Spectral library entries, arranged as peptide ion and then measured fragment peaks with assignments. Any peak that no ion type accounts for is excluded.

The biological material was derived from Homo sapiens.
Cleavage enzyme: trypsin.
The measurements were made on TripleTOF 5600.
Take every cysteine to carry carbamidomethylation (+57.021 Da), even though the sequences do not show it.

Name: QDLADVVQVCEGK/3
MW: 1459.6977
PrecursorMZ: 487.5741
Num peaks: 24
84.046 7 imm E-H2O
86.098 17 imm L/I
129.103 12 y1-H2O
204.138 22 y2
244.097 15 b2
300.159 17 int(DLA)
315.169 19 y3-H2O
333.179 16 y3
340.153 20 b3-NH3
347.106 10 int(CEG)
357.179 13 b3
411.191 15 b4-NH3
415.182 15 int(DLAD)
493.208 69 y4
525.232 44 b5-H2O
543.242 48 b5
592.277 100 y5
624.303 19 b6-H2O
625.279 10 b6-NH3
642.308 56 b6
702.327 16 y6-H2O
703.315 99 y6-NH3
720.345 69 y6
819.405 11 y7
Match probability: 99%